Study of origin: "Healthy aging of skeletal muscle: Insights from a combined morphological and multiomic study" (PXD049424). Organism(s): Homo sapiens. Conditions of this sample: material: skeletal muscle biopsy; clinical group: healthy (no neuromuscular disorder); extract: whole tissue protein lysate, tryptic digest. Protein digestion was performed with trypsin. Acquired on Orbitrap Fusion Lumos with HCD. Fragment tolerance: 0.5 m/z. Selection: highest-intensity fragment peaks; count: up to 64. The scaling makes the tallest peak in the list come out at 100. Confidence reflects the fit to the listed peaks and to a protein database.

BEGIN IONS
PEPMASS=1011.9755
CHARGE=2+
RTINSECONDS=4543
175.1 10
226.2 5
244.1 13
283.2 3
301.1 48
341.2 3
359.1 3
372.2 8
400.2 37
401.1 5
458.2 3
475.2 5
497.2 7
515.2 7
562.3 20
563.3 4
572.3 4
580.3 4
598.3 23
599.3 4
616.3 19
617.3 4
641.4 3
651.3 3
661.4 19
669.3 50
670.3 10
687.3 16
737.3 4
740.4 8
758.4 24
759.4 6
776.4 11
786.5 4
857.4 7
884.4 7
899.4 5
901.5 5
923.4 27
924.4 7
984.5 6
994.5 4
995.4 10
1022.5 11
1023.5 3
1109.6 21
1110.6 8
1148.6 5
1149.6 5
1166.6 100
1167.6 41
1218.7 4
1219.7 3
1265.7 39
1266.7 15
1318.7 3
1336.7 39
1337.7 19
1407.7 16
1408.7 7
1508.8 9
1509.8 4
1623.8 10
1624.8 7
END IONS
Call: [Formyl]-GTGGVDTAAVGSVFDVSNADR
Confidence in the match: fairly confident
Calculated mass: 2021.9290 Da; Mass error: +3.7 ppm; Explained intensity: 84%; Bond coverage: 16 of 20; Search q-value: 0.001; Protein: Creatine kinase M-type (CKM, P06732); Neutral mass: 2021.936 Da
Fragment assignments: 175.1 -> y1; 475.2 -> y4; 562.3 -> y5; 661.4 -> y6; 776.4 -> y7; 923.4 -> y8; 1022.5 -> y9; 1109.6 -> y10; 1166.6 -> y11; 1265.7 -> y12; 1336.7 -> y13; 1407.7 -> y14; 1508.8 -> y15; 1623.8 -> y16; 244.1 -> b3; 301.1 -> b4; 400.2 -> b5; 515.2 -> b6; 616.3 -> b7; 687.3 -> b8; 857.4 -> b10; 458.2 -> y4-NH3; 1148.6 -> y11-H2O; 1318.7 -> y13-H2O; 226.2 -> b3-H2O; 283.2 -> b4-H2O; 497.2 -> b6-H2O; 598.3 -> b7-H2O; 740.4 -> b9-H2O; 984.5 -> b12-NH3; 372.2 -> a5; 758.4 -> b9 or y7-H2O; 401.1 -> b5 M+1; 563.3 -> y5 M+1; 599.3 -> b7-H2O M+1; 617.3 -> b7 M+1; 924.4 -> y8 M+1; 1023.5 -> y9 M+1; 1110.6 -> y10 M+1; 1167.6 -> y11 M+1; 1266.7 -> y12 M+1; 1337.7 -> y13 M+1; 1408.7 -> y14 M+1; 1509.8 -> y15 M+1; 1624.8 -> y16 M+1